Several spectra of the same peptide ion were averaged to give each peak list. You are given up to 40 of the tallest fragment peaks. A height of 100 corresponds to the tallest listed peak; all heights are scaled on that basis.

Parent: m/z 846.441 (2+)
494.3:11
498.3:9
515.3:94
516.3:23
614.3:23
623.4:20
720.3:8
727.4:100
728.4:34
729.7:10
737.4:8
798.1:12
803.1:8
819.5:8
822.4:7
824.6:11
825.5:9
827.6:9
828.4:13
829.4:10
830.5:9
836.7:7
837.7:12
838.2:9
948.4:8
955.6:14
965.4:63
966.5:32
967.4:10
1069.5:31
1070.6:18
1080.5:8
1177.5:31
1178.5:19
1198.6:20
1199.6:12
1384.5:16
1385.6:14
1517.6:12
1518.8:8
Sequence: PPLWENLDLVPAGDR
How sure: 99%
Modifications: none
Monoisotopic mass: 1690.8679 Da
Backbone bonds with an ion: 9 of 14
Labelled peaks: 727.4 is y7; 515.3 is y5; 965.4 is b8; 728.4 is y7 iso1; 966.5 is b8 iso1; 1177.5 is b10; 1069.5 is y10; 614.3 is y6; 516.3 is y5 iso1; 1198.6 is y11; 623.4 is b5; 1178.5 is b10 iso1; 1070.6 is y10 iso1; 1384.5 is y12; 1385.6 is y12 iso1; 955.6 is y9; 1199.6 is y11 iso1; 837.7 is p-H2O²⁺; 798.1 is y14²⁺; 1517.6 is b14; 494.3 is b4; 498.3 is y5-NH3; 948.4 is b8-NH3; 720.3 is b6-NH3; 737.4 is b6; 822.4 is a7

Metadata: Origin (species): Rattus norvegicus. Note that fragmentation was by CID. Fragment m/z values are accurate only to about 0.5.